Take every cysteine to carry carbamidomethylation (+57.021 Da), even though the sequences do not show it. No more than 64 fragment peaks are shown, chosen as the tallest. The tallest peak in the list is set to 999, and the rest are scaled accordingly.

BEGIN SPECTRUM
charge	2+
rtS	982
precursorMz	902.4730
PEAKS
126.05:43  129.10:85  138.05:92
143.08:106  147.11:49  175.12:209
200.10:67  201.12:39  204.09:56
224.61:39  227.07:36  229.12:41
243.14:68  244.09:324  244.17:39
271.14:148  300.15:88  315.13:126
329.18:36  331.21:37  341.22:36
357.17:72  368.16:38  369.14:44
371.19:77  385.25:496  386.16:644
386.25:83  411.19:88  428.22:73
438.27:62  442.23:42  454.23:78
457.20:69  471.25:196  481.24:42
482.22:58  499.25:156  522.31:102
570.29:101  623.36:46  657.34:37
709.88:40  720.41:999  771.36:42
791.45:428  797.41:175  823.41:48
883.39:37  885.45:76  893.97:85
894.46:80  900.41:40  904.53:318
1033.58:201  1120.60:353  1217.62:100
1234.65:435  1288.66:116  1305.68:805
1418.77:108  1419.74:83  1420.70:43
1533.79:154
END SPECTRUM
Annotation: 175.12 y1 +R | 385.25 y3 +PI | 522.31 y4 +H | 623.36 y5 +T | 720.41 y6 +P | 791.45 y7 +A | 904.53 y8 +L | 1033.58 y9 +E | 1120.60 y10 +S | 1234.65 y11 +N | 1305.68 y12 +A | 1418.77 y13 +I | 709.88 y13++ | 1533.79 y14 +D | 143.08 b2 +AA | 271.14 b3 +Q | 386.16 b4 +D | 499.25 b5 +I | 570.29 b6 +A | 771.36 b8 +NS | 900.41 b9 +E | 1217.62 y11-NH3 | 1288.66 y12-NH3 | 368.16 b4-H2O | 369.14 b4-NH3 | 481.24 b5-H2O | 482.22 b5-NH3 | 243.14 a3 | 471.25 a5 | 200.10 int AQ | 201.12 int DI-CO | 229.12 int DI | 244.09 int QD | 300.15 int DIA | 315.13 int AQD | 357.17 int QDI
Rank 1: AAQDIANSELAPTHPIR
Posterior probability: 99%
Runners-up: none
Modifications: none
Calculated mass: 1802.9275 Da
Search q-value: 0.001
Measured neutral mass: 1802.931 Da

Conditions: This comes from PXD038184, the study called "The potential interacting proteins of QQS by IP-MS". Sampled organism(s): Arabidopsis thaliana. The enzyme used for digestion was trypsin. The peptide ions were fragmented by HCD; the mass spectrometer was LTQ.